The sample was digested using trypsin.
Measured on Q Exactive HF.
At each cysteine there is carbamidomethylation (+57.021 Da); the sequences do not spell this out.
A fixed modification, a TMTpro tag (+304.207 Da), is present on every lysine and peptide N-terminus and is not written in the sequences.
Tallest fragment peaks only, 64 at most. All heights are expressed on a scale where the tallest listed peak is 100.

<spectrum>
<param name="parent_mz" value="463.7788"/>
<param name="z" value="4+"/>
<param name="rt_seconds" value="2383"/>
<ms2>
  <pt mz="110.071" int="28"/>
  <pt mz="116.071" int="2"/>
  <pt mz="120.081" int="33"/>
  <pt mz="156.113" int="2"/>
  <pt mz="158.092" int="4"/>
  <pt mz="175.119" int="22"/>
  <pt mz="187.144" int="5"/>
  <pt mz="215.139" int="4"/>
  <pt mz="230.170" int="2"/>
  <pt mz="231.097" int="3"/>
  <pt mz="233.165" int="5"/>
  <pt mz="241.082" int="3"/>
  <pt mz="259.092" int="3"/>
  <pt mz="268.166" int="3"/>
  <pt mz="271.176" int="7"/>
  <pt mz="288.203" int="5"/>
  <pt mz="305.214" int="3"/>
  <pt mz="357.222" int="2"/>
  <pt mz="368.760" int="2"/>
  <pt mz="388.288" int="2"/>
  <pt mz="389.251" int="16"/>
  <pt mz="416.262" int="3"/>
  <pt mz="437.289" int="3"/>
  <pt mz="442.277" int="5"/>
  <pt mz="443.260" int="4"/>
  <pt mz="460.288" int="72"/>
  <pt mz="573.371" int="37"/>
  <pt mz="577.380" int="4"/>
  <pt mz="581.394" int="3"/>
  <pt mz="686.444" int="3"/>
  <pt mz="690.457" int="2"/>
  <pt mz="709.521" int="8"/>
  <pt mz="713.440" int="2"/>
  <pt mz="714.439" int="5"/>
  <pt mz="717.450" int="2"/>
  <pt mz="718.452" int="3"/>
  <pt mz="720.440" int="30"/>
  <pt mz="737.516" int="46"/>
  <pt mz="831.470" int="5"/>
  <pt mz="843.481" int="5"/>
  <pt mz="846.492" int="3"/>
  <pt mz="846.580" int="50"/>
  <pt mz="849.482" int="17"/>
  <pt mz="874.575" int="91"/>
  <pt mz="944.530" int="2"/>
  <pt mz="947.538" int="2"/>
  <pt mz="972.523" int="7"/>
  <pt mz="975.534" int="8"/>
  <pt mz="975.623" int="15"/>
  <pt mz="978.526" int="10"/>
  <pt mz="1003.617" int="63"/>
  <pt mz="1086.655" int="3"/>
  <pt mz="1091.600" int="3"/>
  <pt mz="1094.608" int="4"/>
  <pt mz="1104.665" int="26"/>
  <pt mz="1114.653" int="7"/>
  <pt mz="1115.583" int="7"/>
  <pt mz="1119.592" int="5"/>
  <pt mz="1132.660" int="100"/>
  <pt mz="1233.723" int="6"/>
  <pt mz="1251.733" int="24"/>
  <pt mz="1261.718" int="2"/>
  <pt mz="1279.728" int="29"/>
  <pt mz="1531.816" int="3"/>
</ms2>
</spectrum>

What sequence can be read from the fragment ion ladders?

Precursor m/z 463.7788 at 4+ works out to 1851.086 Da neutral mass.

y series, C-terminal end first, starting from the mass of water plus a proton (19.018):
y1 175.119: +156.101 = R
y2 288.203: +113.084 = L/I
y3 389.251: +101.048 = T
y4 460.288: +71.037 = A
y5 573.371: +113.083 = L/I
y6 720.440: +147.069 = F
y7 849.482: +129.042 = E
y8 978.526: +129.044 = E
y9 1115.583: +137.057 = H
Whole peptide (MH+) minus the last y ion: 736.51 = K(+304.21) with the terminal +304.21

b series, N-terminal end first, starting from the mass of a proton (1.007):
b1 737.516: +736.509 = K(+304.21) with the terminal +304.21
b2 874.575: +137.059 = H
b3 1003.617: +129.042 = E
b4 1132.660: +129.043 = E
b5 1279.728: +147.068 = F

Matched peptide: KHEEFIATIR. Calculated mass: 1851.086 Da. The masses do not tell L from I, so that choice is not read from the ladders.

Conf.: 0.99
Fragment ions:
- 110.071: H immonium
- 120.081: F immonium
- 158.092: y1-NH3
- 175.119: y1
- 187.144: int TI-CO
- 215.139: int TI
- 231.097: int EE-CO
- 241.082: int EE-H2O
- 259.092: int EE
- 271.176: y2-NH3
- 288.203: y2
- 305.214: intact tag
- 389.251: y3
- 442.277: y4-H2O
- 443.260: y4-NH3
- 460.288: y4
- 573.371: y5
- 709.521: a1
- 720.440: y6
- 737.516: b1
- 831.470: y7-H2O
- 846.580: a2
- 849.482: y7
- 874.575: b2
- 975.623: a3
- 978.526: y8
- 1003.617: b3
- 1104.665: a4
- 1114.653: b4-H2O
- 1115.583: y9
- 1132.660: b4
- 1251.733: a5
- 1261.718: b5-H2O
- 1279.728: b5